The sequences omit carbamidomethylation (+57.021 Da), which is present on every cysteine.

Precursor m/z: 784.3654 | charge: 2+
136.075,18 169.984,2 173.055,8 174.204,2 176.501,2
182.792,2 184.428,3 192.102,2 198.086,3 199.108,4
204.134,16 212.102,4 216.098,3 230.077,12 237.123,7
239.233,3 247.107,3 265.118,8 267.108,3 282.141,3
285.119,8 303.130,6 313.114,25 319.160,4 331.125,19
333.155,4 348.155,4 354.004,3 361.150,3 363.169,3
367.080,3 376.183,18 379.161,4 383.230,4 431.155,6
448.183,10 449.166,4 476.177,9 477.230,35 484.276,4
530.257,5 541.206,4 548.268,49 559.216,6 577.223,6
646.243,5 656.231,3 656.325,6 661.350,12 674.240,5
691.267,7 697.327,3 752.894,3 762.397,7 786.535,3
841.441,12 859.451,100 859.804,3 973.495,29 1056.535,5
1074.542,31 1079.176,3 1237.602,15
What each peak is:
204.134  y2
319.160  y3
376.183  y4
477.230  y5
548.268  y6
661.350  y7
762.397  y8
859.451  y9
973.495  y10
1074.542  y11
1237.602  y12
173.055  b2
230.077  b3
331.125  b4
530.257  y6-H2O
841.441  y9-H2O
1056.535  y11-H2O
313.114  b4-H2O
476.177  b5-H2O
577.223  b6-H2O
691.267  b7-H2O
303.130  a4
198.086  TN-H2O internal
199.108  PT internal
212.102  NP internal
216.098  TN internal
237.123  TY-CO internal
247.107  TY-H2O internal
265.118  TY internal
361.150  YTN-H2O internal
379.161  YTN internal
383.230  PTIA internal
484.276  PTIAT internal
136.075  imm(Y)
Peptide candidates:
* DGGTYTNPTIATGDGK (confidence 0.99)
PTMs: none
Monoisotopic mass: 1566.7162 Da
Mass error: +0.0 ppm
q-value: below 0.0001
From protein: Candidate dextranase Glycoside hydrolase family 66 (Fjoh_4431, A5FBI2)
Residues: 463-478
Organism: Flavobacterium johnsoniae

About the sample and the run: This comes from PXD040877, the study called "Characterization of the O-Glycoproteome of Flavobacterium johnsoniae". The sample comes from Flavobacterium johnsoniae UW101. Sample conditions: strain: UW101; extract: SDS-PAGE gel bands, trypsin digest. For digestion, trypsin was used. Instrument for these spectra: Orbitrap Fusion Lumos.